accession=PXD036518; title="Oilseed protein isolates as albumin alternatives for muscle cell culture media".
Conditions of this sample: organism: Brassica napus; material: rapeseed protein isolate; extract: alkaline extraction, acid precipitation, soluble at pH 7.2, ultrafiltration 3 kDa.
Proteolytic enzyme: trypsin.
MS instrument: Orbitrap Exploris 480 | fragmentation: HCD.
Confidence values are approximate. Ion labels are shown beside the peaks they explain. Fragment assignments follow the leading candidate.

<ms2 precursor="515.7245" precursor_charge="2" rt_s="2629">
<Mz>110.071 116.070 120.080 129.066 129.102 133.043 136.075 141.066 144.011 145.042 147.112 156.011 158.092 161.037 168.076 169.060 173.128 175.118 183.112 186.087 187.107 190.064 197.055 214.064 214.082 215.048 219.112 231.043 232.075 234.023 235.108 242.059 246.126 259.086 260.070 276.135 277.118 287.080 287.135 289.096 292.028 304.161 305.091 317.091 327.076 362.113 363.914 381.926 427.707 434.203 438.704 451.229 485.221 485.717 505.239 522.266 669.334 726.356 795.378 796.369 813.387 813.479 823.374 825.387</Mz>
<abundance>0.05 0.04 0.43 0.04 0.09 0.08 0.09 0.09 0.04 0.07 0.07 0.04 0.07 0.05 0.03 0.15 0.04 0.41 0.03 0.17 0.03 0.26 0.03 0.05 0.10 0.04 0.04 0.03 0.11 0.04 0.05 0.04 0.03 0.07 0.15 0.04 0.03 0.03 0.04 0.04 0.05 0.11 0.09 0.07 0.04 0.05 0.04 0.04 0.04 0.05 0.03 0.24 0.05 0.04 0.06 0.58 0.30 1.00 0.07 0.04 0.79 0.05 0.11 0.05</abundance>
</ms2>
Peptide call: unassigned